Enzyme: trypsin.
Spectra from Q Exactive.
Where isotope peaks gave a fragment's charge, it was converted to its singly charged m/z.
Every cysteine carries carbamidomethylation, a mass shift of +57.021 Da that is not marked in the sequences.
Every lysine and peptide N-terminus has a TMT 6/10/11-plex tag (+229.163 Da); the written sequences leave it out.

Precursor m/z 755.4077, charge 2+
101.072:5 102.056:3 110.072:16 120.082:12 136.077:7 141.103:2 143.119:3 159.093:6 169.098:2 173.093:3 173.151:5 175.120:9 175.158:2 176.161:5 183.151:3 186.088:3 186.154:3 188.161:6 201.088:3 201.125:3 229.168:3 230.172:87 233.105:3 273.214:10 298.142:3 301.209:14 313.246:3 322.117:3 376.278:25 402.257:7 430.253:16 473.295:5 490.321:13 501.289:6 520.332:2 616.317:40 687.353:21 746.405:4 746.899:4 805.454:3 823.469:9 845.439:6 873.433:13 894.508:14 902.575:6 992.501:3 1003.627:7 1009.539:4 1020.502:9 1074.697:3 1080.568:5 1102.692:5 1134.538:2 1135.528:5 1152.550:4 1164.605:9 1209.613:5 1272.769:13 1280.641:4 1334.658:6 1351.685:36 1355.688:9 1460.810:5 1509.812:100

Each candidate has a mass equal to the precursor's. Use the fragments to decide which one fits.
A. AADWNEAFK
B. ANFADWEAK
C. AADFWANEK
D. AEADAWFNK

Option: D; peptide: AEADAWFNK.

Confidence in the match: near certain
Ions assigned: {"1509.812": "p", "230.172": "cleaved tag", "616.317": "b4", "376.278": "y1", "687.353": "b5", "430.253": "b2", "894.508": "y5", "301.209": "b1", "490.321": "y2", "873.433": "b6", "120.082": "F immonium", "273.214": "a1", "1020.502": "b7", "823.469": "y4", "402.257": "a2", "501.289": "b3", "845.439": "a6", "159.093": "W immonium", "473.295": "a3", "1080.568": "y7", "1209.613": "y8", "746.899": "p-NH3^2", "1009.539": "y6", "746.405": "p-H2O^2", "102.056": "E immonium", "992.501": "y6-NH3", "805.454": "y4-H2O", "1134.538": "b8"}